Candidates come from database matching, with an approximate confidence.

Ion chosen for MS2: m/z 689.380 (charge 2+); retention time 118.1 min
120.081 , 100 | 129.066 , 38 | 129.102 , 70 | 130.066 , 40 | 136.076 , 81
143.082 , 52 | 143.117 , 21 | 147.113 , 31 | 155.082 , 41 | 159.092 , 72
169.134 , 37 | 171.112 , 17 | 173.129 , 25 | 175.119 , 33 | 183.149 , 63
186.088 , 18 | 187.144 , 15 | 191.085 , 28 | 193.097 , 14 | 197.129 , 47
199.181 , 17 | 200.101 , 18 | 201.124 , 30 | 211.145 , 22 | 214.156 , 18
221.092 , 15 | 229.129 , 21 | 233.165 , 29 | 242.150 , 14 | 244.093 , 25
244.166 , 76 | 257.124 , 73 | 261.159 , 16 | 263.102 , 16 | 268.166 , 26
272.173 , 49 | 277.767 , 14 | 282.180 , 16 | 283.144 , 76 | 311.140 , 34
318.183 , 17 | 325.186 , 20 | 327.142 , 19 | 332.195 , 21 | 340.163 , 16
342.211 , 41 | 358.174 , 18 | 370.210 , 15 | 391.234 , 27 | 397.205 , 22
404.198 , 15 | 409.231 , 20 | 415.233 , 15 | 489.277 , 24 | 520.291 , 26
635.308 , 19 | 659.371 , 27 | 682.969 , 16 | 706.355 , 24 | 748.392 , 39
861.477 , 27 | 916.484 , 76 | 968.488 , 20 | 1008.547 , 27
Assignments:
120.08	imm. F
129.07	b2
129.10	y1-H2O
147.11	y1
200.10	b3
229.13	a4
242.15	internal-AGI
244.17	y2
257.12	b4
318.18	internal-GIF
332.20	internal-FLA
342.21	a5
358.17	internal-AANT
370.21	b5
391.23	y3
748.39	y7
861.48	y8
1008.55	y9
Proposed sequence: GAAGIFLAANTFPK
Probability: 0.99
Molecular formula: C65H100N16O17
Theoretical neutral mass: 1376.7452 Da
Explained intensity: 33%
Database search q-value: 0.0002
Organism: Proteus mirabilis
Neutral mass: 1376.745 Da
Specificity: one end was not made by the enzyme
Order not shown by the fragments: G1-A2, A8-T11

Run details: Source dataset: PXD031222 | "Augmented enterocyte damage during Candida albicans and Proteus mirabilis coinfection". Organisms in this study: Candida albicans and Proteus mirabilis HI4320. Sample details: strain: HI4320; medium: KBM cell culture medium; treatment: none (unconditioned medium); time: 5 h. The protease here was trypsin. Acquired on Q Exactive HF.